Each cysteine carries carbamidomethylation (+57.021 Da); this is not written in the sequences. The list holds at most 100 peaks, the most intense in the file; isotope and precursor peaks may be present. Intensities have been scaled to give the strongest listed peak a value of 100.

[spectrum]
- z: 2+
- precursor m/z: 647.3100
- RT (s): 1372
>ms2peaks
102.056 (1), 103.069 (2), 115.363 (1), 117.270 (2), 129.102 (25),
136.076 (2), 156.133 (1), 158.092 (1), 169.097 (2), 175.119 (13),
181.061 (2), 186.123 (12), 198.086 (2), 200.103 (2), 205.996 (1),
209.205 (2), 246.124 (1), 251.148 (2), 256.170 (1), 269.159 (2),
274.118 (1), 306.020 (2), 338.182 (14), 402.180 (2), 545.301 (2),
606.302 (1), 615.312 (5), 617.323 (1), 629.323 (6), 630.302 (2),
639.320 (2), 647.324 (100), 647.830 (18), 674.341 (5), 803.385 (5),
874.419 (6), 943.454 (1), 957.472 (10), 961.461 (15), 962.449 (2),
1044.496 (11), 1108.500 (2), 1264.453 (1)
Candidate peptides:
1) GKM(ox)SAEEQLER - confident, 99%
PTMs: oxidation on M3
Theoretical neutral mass: 1292.6031 Da
Error: +1.8 ppm
Bond coverage: 7 of 10
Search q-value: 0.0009
Source protein: Pleckstrin homology domain-containing family A member 7 (PLEKHA7, Q6IQ23)
Residues: 1069-1079
Observed mass: 1292.605 Da
Residues the ladder does not order: G1-K2, Q8-E10
Ions assigned: 102.056 Imm-E, 158.092 y1-17, 169.097 b2-17, 175.119 y1, 186.123 b2, 269.159 b3-64, 402.180 b4-18, 545.301 y4, 674.341 y5, 803.385 y6, 874.419 y7, 943.454 y8-18, 961.461 y8, 1044.496 y9-64, 1108.500 y9

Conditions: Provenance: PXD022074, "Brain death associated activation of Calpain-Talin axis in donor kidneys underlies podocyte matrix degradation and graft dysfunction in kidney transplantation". The biological material was derived from Homo sapiens. Sample details: run type: fraction series; material: kidney cortex biopsy, pooled; fraction: gel slice 06. The protease used was trypsin. Data acquired on Q Exactive HF.